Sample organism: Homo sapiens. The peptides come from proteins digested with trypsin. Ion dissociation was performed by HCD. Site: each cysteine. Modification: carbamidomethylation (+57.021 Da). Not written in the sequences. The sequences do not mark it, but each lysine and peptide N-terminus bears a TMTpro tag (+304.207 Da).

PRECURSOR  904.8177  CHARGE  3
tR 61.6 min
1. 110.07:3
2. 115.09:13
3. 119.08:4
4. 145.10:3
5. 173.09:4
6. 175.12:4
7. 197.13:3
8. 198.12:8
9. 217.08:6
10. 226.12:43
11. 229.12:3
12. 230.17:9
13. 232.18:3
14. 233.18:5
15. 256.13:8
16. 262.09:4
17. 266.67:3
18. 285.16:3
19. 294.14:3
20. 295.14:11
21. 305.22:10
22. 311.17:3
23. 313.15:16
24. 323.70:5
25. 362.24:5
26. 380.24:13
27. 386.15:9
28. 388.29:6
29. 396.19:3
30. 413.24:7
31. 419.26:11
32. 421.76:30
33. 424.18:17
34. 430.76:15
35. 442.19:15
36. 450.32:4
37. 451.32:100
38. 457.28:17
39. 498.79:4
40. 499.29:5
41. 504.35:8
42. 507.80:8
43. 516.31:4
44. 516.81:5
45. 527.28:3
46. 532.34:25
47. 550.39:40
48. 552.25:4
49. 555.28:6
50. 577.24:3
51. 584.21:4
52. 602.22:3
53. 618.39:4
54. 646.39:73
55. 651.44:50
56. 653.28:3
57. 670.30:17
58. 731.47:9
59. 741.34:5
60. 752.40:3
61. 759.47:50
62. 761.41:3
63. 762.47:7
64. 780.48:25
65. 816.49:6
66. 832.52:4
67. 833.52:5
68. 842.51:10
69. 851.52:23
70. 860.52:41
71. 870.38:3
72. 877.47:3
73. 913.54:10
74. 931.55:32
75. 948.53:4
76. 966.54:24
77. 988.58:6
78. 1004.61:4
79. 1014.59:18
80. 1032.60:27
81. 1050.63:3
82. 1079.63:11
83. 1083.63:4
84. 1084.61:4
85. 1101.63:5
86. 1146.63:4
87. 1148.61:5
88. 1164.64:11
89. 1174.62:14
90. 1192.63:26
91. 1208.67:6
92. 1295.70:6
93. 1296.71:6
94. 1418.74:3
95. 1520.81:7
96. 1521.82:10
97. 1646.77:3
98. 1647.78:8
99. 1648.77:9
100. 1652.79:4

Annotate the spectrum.
  145.10 int(TA-CO)
  173.09 int(TA)
  198.12 int(PQ-CO)
  217.08 int(SE)
  226.12 int(PQ)
  229.12 int(LD)
  262.09 int(TC)
  285.16 int(GIN)
  295.14 int(PQS-H2O)
  305.22 cleaved tag
  313.15 int(PQS)
  362.24 b1+
  386.15 int(CPQ)
  419.26 b2+
  442.19 int(PQSE)
  451.32 y1+
  504.35 a3+
  532.34 b3+
  550.39 y2+
  555.28 int(PQSEL)
  618.39 a4+
  646.39 b4+
  651.44 y3+
  670.30 int(PQSELD)
  731.47 a5+
  752.40 y11-NH3++
  759.47 b5+
  762.47 y4-H2O+
  780.48 y4+
  832.52 a6+
  842.51 b6-H2O+
  851.52 y5+
  860.52 b6+
  913.54 b7-H2O+
  931.55 b7+
  948.53 y6-H2O+
  966.54 y6+
  1004.61 a8+
  1014.59 b8-H2O+
  1032.60 b8+
  1079.63 y7+
  1164.64 a9+
  1174.62 b9-H2O+
  1192.63 b9+
  1208.67 y8+
  1295.70 y9+
  1296.71 y9+ iso1
  1520.81 y11+
  1521.82 y11+ iso1

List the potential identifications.
#1 GGINLTATCPQSELDAETVK (high)

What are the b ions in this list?
b1, b2, b3, b4, b5, b6, b7, b8 and b9.